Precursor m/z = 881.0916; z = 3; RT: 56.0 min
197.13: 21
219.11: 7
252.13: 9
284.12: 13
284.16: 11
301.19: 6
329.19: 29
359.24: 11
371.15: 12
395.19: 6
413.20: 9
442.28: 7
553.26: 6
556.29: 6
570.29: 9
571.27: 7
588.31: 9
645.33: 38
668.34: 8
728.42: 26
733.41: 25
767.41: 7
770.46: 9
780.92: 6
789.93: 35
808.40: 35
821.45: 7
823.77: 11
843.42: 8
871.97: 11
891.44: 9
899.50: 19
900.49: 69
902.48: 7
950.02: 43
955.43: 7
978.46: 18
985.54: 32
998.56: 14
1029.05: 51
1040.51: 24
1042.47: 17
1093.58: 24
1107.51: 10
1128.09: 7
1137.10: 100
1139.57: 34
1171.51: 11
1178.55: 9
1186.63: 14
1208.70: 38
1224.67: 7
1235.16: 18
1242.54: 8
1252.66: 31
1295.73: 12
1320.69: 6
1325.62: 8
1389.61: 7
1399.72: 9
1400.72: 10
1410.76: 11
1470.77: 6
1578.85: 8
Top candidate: SGLDPARIDDVIFAESM[+15.9949]YGGGDLAR, high
Modifications: oxidation on M17; Elemental formula: C113H177N31O40S; Calculated mass: 2640.2490 Da; Share of listed intensity explained: 30%; Backbone bonds with an ion: 11 of 24; Source protein: Probable acetyl-CoA acetyltransferase (FRAAL3973, Q0RIQ2); Position in protein: 42-66; Species: Frankia alni; Observed mass: 2640.253 Da; Order not fixed by the main ion series: S1-D10, G20-D22, L23-R25
Peak identities: 284.12 [internal DPA]; 359.24 [y3]; 570.29 [b11 2+]; 588.31 [y6]; 645.33 [y7]; 668.34 [internal PARIDD]; 808.40 [y8]; 955.43 [y9]; 978.46 [y10-CH4SO]; 1040.51 [b10]; 1042.47 [y10]; 1107.51 [y11-CH4SO]; 1139.57 [b11]; 1171.51 [y11]; 1178.55 [y12-CH4SO]; 1242.54 [y12]; 1252.66 [b12]; 1325.62 [y13-CH4SO]; 1389.61 [y13]; 1399.72 [b13]; 1400.72 [b13 isotope]; 1470.77 [b14]

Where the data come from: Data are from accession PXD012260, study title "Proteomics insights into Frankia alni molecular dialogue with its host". Sampled organism(s): Frankia alni ACN14a. Experimental condition: strain: ACN14a. Digested with trypsin. Analysis was carried out on Q Exactive.